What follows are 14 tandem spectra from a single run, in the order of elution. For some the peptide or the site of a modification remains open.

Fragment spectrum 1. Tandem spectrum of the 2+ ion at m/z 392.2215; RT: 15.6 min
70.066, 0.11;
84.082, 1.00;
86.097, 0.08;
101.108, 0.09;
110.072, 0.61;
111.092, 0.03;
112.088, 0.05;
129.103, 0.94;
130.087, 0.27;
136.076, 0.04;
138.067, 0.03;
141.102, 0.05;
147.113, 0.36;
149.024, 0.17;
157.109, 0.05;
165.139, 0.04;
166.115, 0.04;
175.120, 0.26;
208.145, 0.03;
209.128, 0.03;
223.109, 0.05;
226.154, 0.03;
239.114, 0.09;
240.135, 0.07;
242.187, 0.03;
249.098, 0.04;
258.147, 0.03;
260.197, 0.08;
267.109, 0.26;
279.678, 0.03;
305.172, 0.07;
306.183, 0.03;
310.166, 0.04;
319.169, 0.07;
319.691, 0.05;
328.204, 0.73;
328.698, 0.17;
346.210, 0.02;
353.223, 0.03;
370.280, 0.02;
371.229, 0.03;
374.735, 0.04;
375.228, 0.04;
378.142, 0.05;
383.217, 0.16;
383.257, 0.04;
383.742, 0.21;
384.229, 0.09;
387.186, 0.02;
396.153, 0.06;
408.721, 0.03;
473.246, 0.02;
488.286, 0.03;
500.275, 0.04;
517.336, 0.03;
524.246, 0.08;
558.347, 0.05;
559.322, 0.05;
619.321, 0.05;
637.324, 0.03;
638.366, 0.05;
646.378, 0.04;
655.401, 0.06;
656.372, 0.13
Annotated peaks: -
Call: no confident match

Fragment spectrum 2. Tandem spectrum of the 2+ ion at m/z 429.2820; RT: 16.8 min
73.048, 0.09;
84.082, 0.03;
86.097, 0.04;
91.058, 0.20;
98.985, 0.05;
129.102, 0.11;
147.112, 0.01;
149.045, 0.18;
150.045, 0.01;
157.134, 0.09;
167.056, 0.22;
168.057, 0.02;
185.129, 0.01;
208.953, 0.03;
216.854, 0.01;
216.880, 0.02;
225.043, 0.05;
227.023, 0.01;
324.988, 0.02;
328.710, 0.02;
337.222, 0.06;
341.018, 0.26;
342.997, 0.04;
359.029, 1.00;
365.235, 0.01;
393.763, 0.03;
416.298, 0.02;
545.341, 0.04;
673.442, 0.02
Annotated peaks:
y1 147.112
y3 416.298
y4 545.341
y5 673.442
y5^2 337.222
y6^2 393.763
b2 185.129
y1-18 129.102
y5-17^2 328.710
a2 157.134
imm K-17 84.082
imm L/I 86.097
Call: ALKEIRK
How sure: 90%
Other possibilities: n/a
Precursor error: +0.0 ppm

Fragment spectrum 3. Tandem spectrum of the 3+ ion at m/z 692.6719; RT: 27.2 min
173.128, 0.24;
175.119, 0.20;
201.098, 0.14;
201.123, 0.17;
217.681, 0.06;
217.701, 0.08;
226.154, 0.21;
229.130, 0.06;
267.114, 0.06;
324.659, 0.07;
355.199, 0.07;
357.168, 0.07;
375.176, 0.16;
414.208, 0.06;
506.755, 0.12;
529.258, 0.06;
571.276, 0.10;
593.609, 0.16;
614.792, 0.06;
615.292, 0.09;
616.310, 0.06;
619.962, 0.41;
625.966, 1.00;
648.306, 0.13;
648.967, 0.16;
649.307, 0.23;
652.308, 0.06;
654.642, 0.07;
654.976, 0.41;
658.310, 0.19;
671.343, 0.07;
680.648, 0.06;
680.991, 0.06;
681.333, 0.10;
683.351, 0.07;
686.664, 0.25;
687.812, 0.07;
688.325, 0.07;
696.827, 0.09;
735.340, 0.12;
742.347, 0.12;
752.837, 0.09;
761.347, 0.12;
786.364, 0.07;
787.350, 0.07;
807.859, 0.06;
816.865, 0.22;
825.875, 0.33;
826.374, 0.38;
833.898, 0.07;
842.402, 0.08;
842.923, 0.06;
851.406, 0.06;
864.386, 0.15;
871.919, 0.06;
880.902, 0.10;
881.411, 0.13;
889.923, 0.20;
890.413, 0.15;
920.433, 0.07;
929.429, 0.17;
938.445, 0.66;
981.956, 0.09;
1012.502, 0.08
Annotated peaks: -
Call: no reliable match

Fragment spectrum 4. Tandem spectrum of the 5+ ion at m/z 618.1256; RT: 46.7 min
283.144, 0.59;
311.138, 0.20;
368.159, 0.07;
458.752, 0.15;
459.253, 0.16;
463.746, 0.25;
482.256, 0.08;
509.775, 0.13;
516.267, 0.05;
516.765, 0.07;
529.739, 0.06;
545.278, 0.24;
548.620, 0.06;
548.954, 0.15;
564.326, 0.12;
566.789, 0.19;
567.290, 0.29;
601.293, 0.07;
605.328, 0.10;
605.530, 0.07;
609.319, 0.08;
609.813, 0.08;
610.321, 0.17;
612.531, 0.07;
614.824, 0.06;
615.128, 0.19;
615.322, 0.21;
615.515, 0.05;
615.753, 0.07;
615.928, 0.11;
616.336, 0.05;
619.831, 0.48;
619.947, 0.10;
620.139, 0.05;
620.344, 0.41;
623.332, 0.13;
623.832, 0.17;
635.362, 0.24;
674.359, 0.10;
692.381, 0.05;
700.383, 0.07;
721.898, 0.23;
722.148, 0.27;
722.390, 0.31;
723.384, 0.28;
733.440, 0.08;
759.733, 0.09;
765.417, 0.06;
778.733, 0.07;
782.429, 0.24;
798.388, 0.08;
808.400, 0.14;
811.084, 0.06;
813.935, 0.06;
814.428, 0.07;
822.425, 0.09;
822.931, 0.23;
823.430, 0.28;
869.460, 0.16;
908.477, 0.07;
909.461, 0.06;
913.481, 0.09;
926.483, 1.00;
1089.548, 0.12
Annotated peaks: -
Call: unknown

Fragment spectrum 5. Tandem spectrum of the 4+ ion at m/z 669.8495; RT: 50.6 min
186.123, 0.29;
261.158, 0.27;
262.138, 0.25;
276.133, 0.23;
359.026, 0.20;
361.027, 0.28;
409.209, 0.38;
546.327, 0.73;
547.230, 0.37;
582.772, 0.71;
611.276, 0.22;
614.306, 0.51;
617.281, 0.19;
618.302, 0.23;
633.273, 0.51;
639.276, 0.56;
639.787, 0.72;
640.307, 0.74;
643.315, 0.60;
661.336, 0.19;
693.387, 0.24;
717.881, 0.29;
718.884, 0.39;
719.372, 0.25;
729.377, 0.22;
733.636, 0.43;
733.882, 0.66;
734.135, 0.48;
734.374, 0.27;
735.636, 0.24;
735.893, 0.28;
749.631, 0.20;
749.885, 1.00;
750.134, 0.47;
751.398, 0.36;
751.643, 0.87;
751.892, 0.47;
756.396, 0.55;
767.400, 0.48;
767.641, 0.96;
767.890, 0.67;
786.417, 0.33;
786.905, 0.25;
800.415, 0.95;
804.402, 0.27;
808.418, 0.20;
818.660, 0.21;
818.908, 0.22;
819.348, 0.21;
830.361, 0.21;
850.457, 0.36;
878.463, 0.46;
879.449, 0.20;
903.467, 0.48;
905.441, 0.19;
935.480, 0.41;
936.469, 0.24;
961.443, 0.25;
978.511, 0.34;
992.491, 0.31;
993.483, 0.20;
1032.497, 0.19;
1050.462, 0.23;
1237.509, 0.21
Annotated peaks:
y6 546.327
y7 693.387
y10 978.511
b13^2 718.884
b14^2 800.415
b16^2 878.463
b17^2 935.480
b18^2 992.491
y9-18 903.467
Call: SHRIVAAETDRLSYVGNNFGTGALK
How sure: 90%
Other possibilities: n/a
Precursor error: -3.4 ppm
Protein match: DNA-directed RNA polymerase I subunit RPA49 (Polr1e, Q8K202)

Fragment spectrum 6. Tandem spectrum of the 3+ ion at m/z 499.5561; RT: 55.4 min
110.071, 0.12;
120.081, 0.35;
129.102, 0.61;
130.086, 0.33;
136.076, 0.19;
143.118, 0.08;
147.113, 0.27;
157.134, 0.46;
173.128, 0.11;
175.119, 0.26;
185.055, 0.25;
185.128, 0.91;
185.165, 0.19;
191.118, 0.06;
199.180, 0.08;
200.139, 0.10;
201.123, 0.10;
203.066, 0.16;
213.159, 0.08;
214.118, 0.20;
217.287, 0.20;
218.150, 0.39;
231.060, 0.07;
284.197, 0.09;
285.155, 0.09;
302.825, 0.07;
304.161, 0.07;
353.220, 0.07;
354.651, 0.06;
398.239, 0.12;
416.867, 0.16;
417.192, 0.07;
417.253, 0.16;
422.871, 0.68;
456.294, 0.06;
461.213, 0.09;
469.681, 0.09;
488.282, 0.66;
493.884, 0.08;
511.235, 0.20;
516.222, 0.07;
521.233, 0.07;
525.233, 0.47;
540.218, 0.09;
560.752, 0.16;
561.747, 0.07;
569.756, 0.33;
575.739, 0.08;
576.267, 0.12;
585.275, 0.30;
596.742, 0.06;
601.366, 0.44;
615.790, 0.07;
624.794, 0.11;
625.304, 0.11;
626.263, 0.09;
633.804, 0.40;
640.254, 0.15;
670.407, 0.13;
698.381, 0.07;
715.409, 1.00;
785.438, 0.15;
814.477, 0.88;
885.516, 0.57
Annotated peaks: -
Call: unassigned
Several fragments fit a peptide of similar m/z: IAVNIALER (2+, m/z 499.80): y1 175.119, b2 185.128, b3 284.197, y2 304.161, b4 398.239, y4 488.282, y5 601.366, y6 715.409, y7 814.477, y8 885.516

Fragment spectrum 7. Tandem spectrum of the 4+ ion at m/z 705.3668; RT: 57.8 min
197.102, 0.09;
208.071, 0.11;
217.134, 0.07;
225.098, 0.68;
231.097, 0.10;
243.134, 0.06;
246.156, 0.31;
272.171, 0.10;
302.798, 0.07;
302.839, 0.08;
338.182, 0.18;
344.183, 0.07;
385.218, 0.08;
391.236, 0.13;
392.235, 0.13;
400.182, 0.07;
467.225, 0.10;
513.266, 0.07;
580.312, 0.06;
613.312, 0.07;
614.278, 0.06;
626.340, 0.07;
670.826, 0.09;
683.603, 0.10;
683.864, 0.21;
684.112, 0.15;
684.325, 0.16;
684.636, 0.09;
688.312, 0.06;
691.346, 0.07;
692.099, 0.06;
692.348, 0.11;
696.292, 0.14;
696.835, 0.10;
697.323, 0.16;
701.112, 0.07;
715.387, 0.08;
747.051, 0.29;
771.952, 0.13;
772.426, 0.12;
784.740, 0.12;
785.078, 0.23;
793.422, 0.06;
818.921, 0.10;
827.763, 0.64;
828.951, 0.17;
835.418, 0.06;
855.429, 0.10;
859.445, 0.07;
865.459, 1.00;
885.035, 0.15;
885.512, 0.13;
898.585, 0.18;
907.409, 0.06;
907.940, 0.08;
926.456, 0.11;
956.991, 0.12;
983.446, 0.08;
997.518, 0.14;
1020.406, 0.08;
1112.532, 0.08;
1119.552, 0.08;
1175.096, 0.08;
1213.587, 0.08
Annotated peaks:
y2 246.156
y12^2 715.387
y14^2 828.951
y19^3 747.051
y20^3 784.740
y21^3 827.763
y22^3 865.459
b2 225.098
b3 338.182
b4 467.225
b5 580.312
b7-18 772.426
a2 197.102
precursor-17^4 701.112
LE internal 243.134
y20^3 isotope 785.078
Call: SHLELPLEENLNRRLQEEGSVEAR
How sure: 90%
Other possibilities: n/a
Precursor error: +0.4 ppm
Protein match: Coiled-coil domain-containing protein 124 (Ccdc124, Q9D8X2)

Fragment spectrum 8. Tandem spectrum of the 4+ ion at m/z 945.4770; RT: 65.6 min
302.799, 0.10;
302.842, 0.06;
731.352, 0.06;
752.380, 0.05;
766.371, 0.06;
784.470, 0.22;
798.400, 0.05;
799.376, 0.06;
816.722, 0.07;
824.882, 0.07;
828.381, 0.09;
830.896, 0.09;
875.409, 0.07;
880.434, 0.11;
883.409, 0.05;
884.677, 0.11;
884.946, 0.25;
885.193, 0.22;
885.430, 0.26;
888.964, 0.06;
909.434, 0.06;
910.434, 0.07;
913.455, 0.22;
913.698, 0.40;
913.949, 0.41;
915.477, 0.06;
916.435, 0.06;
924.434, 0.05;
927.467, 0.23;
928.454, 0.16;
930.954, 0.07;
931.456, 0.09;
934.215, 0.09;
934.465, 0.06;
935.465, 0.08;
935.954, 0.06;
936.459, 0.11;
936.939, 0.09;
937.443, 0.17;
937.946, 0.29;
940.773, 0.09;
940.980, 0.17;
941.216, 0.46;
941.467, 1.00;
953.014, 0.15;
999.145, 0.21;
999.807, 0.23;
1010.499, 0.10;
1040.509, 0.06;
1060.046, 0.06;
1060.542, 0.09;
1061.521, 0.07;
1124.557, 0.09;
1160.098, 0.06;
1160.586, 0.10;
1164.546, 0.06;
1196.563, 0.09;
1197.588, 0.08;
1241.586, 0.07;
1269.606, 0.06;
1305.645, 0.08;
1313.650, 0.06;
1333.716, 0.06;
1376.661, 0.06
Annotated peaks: -
Call: not identified

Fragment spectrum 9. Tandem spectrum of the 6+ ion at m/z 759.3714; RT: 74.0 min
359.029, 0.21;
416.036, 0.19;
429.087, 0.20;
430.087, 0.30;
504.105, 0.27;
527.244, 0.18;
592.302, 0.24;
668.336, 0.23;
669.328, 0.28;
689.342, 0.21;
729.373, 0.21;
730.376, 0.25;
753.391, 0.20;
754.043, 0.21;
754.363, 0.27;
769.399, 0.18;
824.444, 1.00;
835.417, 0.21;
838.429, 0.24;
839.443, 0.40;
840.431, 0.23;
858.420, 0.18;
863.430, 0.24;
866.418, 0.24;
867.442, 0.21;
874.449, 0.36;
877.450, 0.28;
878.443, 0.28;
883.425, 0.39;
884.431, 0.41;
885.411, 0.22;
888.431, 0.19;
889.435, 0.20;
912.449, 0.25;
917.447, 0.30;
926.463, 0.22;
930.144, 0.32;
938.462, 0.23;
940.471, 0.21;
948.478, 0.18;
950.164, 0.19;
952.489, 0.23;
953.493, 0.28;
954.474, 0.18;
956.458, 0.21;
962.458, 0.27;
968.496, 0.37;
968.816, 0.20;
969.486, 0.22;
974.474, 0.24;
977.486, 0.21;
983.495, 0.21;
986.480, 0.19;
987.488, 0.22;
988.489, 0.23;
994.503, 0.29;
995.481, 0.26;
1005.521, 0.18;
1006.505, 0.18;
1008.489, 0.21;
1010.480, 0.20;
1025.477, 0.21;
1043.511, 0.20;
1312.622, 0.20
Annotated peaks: -
Call: unidentified

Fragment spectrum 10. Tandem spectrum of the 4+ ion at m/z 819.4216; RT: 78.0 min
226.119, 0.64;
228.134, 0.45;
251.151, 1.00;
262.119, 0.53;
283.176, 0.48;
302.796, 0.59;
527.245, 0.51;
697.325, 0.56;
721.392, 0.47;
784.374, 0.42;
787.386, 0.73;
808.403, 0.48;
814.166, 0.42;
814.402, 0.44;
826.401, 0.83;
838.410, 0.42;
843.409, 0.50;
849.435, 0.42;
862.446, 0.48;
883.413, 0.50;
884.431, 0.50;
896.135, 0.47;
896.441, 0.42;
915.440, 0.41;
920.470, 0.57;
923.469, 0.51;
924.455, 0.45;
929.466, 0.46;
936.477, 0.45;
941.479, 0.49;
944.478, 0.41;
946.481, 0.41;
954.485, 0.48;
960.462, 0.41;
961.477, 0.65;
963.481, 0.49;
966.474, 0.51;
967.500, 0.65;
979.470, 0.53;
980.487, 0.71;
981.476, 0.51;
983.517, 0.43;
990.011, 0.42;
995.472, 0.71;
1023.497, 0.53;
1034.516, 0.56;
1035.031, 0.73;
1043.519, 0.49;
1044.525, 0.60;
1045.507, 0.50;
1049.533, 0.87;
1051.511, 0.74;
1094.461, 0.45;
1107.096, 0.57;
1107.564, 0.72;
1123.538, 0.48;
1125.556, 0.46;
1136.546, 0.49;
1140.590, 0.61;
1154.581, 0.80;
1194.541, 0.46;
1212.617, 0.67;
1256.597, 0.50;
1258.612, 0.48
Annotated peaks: -
Call: unassigned

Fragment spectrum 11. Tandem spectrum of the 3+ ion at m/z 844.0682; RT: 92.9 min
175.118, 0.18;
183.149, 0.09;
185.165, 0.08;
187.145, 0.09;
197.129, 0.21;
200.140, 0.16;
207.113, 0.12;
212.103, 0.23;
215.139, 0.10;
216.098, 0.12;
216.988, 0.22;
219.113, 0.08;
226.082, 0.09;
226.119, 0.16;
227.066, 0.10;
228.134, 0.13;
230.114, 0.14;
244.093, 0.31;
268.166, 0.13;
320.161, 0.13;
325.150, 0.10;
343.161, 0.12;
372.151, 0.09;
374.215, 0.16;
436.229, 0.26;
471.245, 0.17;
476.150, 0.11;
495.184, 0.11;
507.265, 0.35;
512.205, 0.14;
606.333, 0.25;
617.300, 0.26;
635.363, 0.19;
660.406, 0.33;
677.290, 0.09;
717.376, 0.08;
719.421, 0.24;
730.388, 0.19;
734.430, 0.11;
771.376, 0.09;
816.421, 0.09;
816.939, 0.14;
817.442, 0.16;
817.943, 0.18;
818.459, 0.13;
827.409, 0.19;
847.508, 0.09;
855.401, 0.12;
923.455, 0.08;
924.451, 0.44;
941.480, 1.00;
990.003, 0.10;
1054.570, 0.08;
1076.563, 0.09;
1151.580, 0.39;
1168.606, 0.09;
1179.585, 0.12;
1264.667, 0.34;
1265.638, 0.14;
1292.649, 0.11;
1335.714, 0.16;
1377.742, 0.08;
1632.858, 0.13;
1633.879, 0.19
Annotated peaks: -
Call: no peptide assigned

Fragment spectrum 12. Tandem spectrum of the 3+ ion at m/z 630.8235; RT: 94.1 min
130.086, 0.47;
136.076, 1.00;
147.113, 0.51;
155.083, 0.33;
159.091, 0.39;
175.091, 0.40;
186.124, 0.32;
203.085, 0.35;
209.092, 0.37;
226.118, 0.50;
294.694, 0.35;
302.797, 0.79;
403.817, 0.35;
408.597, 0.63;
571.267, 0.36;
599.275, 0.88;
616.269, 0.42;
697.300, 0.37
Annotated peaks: -
Call: none found

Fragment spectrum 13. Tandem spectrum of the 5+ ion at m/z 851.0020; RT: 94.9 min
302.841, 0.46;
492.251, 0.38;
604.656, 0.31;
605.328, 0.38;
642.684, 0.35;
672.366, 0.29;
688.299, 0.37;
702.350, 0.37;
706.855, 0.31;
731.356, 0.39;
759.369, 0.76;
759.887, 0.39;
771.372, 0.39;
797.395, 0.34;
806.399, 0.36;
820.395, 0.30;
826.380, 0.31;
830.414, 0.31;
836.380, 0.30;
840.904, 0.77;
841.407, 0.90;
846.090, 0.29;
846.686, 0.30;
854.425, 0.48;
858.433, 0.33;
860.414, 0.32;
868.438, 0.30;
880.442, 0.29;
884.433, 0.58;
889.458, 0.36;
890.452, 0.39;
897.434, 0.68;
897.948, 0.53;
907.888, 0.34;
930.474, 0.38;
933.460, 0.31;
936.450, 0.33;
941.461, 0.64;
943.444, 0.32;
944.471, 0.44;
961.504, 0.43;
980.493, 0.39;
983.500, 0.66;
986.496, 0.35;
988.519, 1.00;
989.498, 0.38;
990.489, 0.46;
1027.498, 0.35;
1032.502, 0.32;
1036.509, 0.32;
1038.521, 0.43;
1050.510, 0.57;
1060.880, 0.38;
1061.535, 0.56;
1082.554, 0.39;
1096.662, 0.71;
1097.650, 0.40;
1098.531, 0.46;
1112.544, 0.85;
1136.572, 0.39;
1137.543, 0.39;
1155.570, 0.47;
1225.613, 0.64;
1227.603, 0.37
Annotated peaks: -
Call: no peptide assigned

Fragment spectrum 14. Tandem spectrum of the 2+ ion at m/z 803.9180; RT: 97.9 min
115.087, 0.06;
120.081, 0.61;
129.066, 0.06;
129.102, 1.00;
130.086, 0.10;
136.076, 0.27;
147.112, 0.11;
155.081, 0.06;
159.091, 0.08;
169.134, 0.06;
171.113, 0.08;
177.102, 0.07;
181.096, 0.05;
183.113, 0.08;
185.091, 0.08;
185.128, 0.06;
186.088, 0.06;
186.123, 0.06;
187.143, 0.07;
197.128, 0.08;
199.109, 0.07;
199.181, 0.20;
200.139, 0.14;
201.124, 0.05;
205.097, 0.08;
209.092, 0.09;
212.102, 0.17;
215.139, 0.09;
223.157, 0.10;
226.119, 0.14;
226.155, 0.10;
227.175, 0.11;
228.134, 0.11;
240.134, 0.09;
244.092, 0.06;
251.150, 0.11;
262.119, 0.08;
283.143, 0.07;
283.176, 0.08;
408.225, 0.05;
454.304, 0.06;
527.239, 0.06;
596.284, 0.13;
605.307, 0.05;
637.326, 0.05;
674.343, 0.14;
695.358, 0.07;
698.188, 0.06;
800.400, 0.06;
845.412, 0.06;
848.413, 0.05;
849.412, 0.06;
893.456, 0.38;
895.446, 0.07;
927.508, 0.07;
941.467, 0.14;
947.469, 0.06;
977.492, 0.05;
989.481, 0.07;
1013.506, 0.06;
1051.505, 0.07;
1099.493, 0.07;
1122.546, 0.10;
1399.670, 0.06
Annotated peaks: -
Call: no reliable match

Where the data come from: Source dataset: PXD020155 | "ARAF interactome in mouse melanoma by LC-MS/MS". Sample origin: Mus musculus. Conditions of this sample: strain: NRAS-mutated mouse melanoma cells; material: cultured melanoma cells; medium: HAM F-12 with 10% fetal bovine serum; extract: anti-ARAF immunoprecipitation, on-bead tryptic digest. Digest: trypsin. The peptide ions were fragmented by HCD; the mass spectrometer was Q Exactive HF-X.